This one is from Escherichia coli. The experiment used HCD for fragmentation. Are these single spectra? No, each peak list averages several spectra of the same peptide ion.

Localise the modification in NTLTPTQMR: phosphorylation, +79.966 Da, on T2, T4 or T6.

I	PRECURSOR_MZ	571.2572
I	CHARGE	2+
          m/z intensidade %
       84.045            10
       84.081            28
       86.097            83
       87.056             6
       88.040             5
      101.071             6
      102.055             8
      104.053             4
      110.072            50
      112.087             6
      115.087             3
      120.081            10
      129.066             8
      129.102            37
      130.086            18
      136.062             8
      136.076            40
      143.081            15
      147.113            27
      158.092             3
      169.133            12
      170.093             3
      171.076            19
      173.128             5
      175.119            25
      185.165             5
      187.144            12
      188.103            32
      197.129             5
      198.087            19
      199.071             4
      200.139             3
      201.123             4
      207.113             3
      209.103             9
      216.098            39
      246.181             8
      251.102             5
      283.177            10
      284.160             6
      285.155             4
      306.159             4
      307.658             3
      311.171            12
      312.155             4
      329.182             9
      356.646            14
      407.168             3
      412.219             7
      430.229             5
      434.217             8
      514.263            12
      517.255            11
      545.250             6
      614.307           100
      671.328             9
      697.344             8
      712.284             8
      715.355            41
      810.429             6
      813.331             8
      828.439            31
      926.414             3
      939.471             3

With the modification at T6, the peptide reads NTLTPT(+79.97)QMR. There is a fit between y5^2+ at 356.646, b4 at 430.229 and y5 at 712.284 and T6, and none between y5^2+ at 356.646, b4 at 430.229 and y5 at 712.284 and T4. Judged by b2 at 216.098, b3 at 329.182 and y5^2+ at 356.646, the fit is to T6 and not to T2.

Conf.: secure
Peak identities: 175.119 y1 +R, 306.159 y2 +M, 434.217 y3 +Q, 712.284 y5 +PT(+79.97), 356.646 y5^2+, 813.331 y6 +T, 407.168 y6^2+, 926.414 y7 +L, 216.098 b2 +NT, 329.182 b3 +L, 430.229 b4 +T, 158.092 y1-NH3, 517.255 y4-H3PO4, 614.307 y5-H3PO4, 307.658 y5-H3PO4^2+, 715.355 y6-H3PO4, 828.439 y7-H3PO4, 198.087 b2-H2O, 199.071 b2-NH3, 311.171 b3-H2O, 312.155 b3-NH3, 412.219 b4-H2O, 87.056 a1, 188.103 a2, 84.045 imm. Q-NH3, 86.097 imm. L/I, 101.071 imm. Q, 104.053 imm. M, 112.087 imm. R-NH3